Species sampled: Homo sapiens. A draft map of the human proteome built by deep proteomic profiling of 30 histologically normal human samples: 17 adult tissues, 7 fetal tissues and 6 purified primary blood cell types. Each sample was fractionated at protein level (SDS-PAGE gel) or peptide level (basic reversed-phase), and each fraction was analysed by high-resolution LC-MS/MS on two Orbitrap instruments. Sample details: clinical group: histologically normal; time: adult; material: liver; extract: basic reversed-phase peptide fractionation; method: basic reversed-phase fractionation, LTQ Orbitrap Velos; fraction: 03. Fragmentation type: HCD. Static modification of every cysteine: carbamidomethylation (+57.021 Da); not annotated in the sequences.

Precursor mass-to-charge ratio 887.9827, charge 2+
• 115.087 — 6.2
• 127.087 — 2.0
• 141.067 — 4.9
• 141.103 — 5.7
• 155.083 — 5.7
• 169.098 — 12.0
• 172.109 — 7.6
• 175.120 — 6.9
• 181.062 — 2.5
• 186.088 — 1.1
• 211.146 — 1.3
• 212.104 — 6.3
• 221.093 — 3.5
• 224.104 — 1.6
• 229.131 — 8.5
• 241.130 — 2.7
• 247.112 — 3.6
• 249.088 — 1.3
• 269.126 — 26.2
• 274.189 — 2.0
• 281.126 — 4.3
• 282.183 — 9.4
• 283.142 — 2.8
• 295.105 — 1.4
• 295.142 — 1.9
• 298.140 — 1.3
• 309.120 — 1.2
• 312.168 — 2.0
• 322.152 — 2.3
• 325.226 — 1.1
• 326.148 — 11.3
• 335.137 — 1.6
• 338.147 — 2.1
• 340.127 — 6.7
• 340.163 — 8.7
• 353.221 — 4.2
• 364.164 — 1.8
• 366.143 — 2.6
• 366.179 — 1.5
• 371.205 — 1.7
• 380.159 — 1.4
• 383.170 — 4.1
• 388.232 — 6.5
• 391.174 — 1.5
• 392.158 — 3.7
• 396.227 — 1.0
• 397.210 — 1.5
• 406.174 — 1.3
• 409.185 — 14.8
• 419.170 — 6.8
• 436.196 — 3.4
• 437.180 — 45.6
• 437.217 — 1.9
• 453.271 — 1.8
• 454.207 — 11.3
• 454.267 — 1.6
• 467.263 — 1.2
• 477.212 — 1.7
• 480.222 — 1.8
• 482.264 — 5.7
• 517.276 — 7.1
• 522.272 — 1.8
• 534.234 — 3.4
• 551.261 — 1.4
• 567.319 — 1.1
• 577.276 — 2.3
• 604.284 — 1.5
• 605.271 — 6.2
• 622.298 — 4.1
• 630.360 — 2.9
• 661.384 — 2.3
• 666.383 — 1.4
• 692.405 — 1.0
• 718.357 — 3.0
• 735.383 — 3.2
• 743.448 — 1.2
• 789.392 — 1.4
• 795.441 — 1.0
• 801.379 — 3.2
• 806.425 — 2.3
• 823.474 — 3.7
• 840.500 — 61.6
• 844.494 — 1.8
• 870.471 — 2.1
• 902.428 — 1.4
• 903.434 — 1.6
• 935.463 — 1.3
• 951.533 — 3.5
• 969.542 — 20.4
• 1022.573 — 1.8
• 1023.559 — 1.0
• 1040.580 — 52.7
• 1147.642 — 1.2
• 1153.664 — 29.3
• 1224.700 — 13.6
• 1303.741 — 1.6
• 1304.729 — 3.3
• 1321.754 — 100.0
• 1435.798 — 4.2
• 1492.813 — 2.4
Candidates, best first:
- AGGPGNPALAEPLIQ(deam)NVR 98%
Mods: deamidation on Q15; Molecular formula: C77H127N23O25; Calculated mass: 1773.9373 Da; Precursor error: +7.6 ppm; Matched intensity: 81%; Taxon: Homo sapiens; Neutral mass: 1773.951 Da; Order taken from the database: A1-G3
Assigned peaks:
  1321.754 y12+
  840.500 y7+
  1040.580 y9+
  437.180 b6-NH3+
  1153.664 y10+
  269.126 PGN internal
  969.542 y8+
  1224.700 y11+
  169.098 PA internal
  326.148 GPGN internal
  454.207 b6+
  282.183 PAL internal
  340.163 b5+
  517.276 y4+
  175.120 y1+
  388.232 y3+
  212.104 NP internal
  605.271 b8-NH3+
  155.083 GP internal
  141.103 PA-CO internal
  482.264 PALAE internal
  353.221 PALA internal
  1435.798 y13+
  622.298 b8+
  823.474 y7-NH3+
  951.533 y8-H2O+
  534.234 b7-NH3+
  436.196 b6-H2O+
  1304.729 y12-NH3+
  735.383 b9+
  718.357 b9-NH3+
  630.360 y5+
  283.142 b4+
  1492.813 y14+
  322.152 b5-H2O+
  806.425 b10+
  661.384 y12++
  312.168 a5+
  274.189 y2+
  127.087 GP-CO internal
  437.217 PGNPA internal
  453.271 EPLI internal
  1022.573 y9-H2O+
  371.205 y3-NH3+
  1303.741 y12-H2O+
  604.284 b8-H2O+
  366.179 PGNP internal
  551.261 b7+
  666.383 PLIQ(deam)NV internal
  789.392 b10-NH3+
  211.146 PL internal
  935.463 b11+
  298.140 AEP internal
  743.448 y6+
  186.088 b3+
  567.319 PLIQ(deam)N internal
  1023.559 y9-NH3+
  396.227 NPAL internal
  795.441 y15++